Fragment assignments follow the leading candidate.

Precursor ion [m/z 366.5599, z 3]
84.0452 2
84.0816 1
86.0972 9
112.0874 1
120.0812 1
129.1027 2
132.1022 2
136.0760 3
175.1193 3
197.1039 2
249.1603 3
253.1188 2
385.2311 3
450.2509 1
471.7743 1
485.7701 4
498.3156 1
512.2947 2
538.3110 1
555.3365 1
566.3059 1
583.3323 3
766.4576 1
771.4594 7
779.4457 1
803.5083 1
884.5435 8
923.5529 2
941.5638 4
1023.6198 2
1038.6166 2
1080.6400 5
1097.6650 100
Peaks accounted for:
y1	175.1193
y7	771.4594
y8	884.5435
b5	512.2947
b6	583.3323
b9	923.5529
y3-NH3	385.2311
y4-NH3	498.3156
y9-NH3	1023.6198
b2-NH3	197.1039
b6-NH3	566.3059
a6	555.3365
prec	1097.6650
imm. Q-NH3	84.0452
imm. L/I	86.0972
imm. R-NH3	112.0874
Candidate peptides:
  GRIGQAIARR (firm, 99%)
Modifications: none | Monoisotopic mass: 1096.6578 Da | Matched intensity: 81% | Cleavages seen: 5 of 9 | From protein: Glyoxylate reductase/hydroxypyruvate reductase (GRHPR, Q9UBQ7) | Neutral mass: 1096.658 Da

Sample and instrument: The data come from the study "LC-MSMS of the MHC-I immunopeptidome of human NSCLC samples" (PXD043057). Sampled organism(s): Homo sapiens. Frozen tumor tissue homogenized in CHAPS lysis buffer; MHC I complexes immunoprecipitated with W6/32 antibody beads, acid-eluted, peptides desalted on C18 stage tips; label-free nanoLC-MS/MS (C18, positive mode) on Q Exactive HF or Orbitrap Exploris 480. Enzyme: none (no digestion step).